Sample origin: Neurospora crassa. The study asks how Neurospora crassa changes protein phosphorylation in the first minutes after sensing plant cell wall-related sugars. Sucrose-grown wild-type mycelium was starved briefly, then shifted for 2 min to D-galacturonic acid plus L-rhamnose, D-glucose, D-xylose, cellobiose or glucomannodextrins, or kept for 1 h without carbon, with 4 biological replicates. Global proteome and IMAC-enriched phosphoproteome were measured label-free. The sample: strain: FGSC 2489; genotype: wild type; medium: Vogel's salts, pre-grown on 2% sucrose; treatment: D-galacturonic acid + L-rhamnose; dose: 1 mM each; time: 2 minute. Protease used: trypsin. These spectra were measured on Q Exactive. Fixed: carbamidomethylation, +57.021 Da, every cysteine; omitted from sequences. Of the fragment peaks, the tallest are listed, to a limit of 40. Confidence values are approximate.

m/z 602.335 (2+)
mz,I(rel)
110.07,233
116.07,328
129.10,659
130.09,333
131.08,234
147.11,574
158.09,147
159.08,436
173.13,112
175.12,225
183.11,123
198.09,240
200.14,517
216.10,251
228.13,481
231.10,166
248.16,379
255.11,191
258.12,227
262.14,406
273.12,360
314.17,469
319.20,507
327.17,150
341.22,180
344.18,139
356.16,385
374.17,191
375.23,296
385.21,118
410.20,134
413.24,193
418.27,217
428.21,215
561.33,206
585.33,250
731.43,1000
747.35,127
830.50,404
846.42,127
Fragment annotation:
y1 +K: 147.11
y2 +T: 248.16
y3 +A: 319.20
y4 +V: 418.27
y5 +E[Methyl]: 561.33
y7 +GL: 731.43
y8 +V: 830.50
b2 +TG: 159.08
b3 +N: 273.12
b4 +T: 374.17
y1-H2O: 129.10
y1-NH3: 130.09
b3-H2O: 255.11
b4-H2O: 356.16
a2: 131.08
NT-H2O internal: 198.09
NT internal: 216.10
GLE[Methyl] internal: 314.17
VGLE[Methyl] internal: 413.24
Proposed peptide: TGNTVGLE[Methyl]VATK 0.90
Chemical formula: C51H90N14O19
Theoretical neutral mass: 1202.6507 Da
Share of listed intensity explained: 61%
From protein: Mitochondrial outer membrane protein porin (B7H23.070, P07144)
Precursor neutral mass: 1202.655 Da
Residues the ladder does not order: T1-G2, G6-L7